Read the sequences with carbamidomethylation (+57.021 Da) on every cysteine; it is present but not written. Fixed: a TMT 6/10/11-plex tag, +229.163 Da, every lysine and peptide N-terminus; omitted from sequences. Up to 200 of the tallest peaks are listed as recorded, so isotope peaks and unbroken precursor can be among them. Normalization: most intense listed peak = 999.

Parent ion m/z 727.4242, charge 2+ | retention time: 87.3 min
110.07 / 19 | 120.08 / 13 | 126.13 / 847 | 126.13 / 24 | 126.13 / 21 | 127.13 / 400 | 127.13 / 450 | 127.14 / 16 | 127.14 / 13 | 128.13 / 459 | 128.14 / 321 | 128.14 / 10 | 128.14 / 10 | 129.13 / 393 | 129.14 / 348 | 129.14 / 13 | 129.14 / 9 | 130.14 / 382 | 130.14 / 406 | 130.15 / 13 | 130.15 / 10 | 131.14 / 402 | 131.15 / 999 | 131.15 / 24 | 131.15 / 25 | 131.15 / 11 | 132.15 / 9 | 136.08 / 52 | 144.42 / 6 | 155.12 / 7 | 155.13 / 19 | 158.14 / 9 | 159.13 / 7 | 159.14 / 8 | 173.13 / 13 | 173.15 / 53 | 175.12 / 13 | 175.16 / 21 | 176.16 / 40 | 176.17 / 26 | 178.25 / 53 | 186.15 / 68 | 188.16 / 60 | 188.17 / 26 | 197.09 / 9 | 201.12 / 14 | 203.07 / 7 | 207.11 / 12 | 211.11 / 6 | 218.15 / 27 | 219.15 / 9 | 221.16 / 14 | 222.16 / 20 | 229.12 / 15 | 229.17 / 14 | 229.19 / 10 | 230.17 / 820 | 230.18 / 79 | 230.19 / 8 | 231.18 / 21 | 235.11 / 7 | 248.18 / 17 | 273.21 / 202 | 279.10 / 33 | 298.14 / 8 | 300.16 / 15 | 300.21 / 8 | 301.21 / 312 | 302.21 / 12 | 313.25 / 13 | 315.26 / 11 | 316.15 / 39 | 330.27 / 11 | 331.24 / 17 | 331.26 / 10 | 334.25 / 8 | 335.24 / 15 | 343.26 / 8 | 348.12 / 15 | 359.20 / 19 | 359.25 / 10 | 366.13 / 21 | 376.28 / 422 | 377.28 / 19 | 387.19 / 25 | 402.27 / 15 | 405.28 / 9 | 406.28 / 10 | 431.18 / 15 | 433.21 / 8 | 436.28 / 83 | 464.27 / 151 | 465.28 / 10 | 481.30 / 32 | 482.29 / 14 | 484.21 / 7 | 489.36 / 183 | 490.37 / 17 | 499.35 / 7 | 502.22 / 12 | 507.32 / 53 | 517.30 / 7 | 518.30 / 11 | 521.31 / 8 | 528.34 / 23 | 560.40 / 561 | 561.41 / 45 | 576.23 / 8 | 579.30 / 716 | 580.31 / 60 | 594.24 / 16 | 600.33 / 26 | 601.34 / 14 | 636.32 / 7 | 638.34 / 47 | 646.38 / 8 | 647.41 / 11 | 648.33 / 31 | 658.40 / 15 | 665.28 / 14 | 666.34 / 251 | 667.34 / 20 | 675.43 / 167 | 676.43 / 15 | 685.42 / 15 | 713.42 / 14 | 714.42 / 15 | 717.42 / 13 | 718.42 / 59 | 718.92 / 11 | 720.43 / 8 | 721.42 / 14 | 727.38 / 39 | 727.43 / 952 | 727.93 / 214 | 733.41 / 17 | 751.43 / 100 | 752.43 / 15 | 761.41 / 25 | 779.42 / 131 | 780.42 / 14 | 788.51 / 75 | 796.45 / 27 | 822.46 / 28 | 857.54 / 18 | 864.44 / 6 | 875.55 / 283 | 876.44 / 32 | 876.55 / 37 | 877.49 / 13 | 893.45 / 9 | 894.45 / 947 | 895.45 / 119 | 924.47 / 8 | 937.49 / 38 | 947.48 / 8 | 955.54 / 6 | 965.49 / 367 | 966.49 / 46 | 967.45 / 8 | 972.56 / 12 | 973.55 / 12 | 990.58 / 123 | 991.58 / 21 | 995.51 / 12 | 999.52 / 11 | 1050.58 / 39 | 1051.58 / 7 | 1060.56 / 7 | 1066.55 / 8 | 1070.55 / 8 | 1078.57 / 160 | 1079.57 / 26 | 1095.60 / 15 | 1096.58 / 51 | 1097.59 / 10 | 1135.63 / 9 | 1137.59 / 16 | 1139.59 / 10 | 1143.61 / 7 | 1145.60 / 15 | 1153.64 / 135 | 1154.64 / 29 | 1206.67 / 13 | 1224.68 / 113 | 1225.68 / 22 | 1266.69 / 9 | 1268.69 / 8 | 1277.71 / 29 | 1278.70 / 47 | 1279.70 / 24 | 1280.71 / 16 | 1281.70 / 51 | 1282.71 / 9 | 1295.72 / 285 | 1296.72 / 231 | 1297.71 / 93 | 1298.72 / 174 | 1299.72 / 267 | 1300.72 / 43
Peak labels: y1 +K = 376.28; y2 +L = 489.36; y3 +A = 560.40; y4 +D = 675.43; y5 +L = 788.51; y6 +S = 875.55; y7 +D = 990.58; y8 +Y = 1153.64; b1 +A = 301.21; b2 +Y = 464.27; b3 +D = 579.30; b4 +S = 666.34; b5 +L = 779.42; b6 +D = 894.45; b7 +A = 965.49; b8 +L = 1078.57; y1-NH3 = 359.25; y4-NH3 = 658.40; y6-H2O = 857.54; y7-H2O = 972.56; y7-NH3 = 973.55; y8-H2O = 1135.63; b4-H2O = 648.33; b5-H2O = 761.41; b6-H2O = 876.44; b7-H2O = 947.48; b8-H2O = 1060.56; a1 = 273.21; a2 = 436.28; a4 = 638.34; a5 = 751.43; a7 = 937.49; a8 = 1050.58; p-H2O^2+ = 718.42; p^2+ = 727.43; internal SL-CO = 173.13; internal SL = 201.12; internal DS = 203.07; internal LD = 229.12; internal YD = 279.10; internal DSL-H2O = 298.14; internal LDA = 300.16; internal DSL = 316.15; internal YDS-H2O = 348.12; internal YDS = 366.13; internal SLDA = 387.19; internal DSLD = 431.18; Imm-Y = 136.08; intact tag = 230.17; tag reporter = 126.13; tag reporter = 126.13; tag reporter = 126.13; tag reporter = 127.13; tag reporter = 127.13; tag reporter = 127.14; tag reporter = 127.14; tag reporter = 128.13; tag reporter = 128.14; tag reporter = 128.14; tag reporter = 128.14; tag reporter = 129.13; tag reporter = 129.14; tag reporter = 129.14; tag reporter = 129.14; tag reporter = 130.14; tag reporter = 130.14; tag reporter = 130.15; tag reporter = 130.15; tag reporter = 131.14; tag reporter = 131.15; tag reporter = 131.15; tag reporter = 131.15; intact tag isotope = 231.18; b1 isotope = 302.21; y1 isotope = 377.28; b2 isotope = 465.28; y2 isotope = 490.37; y3 isotope = 561.41; b3 isotope = 580.31; b4 isotope = 667.34; y4 isotope = 676.43; p-H2O^2+ isotope = 718.92; p^2+ isotope = 727.93; a5 isotope = 752.43; b5 isotope = 780.42; y6 isotope = 876.55; b6 isotope = 895.45; b7 isotope = 966.49; y7 isotope = 991.58; a8 isotope = 1051.58; b8 isotope = 1079.57; y8 isotope = 1154.64
Interpretation: AYDSLDALK (near certain)
Modified residues: only the fixed ones
Chemical formula: C60[13C]8H110N12[15N]2O20
Monoisotopic mass: 1452.8230 Da
Share of listed intensity explained: 83%
Bonds covered: 8 of 8
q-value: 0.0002
From protein: Anthranilate synthase (Dhaf_4375, B8FVH8)
Taxon: Desulfitobacterium hafniense
Observed mass: 1452.834 Da
Residues the ladder does not order: none

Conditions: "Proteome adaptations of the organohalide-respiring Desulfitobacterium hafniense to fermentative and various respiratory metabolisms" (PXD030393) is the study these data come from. Sample species: Desulfitobacterium hafniense DCB-2. Sample conditions: strain: DCB-2; material: cells; extract: OFF-Gel peptide fraction; fraction: 01. The peptides result from digestion with trypsin. MS instrument: Orbitrap Fusion Lumos | fragmentation: HCD.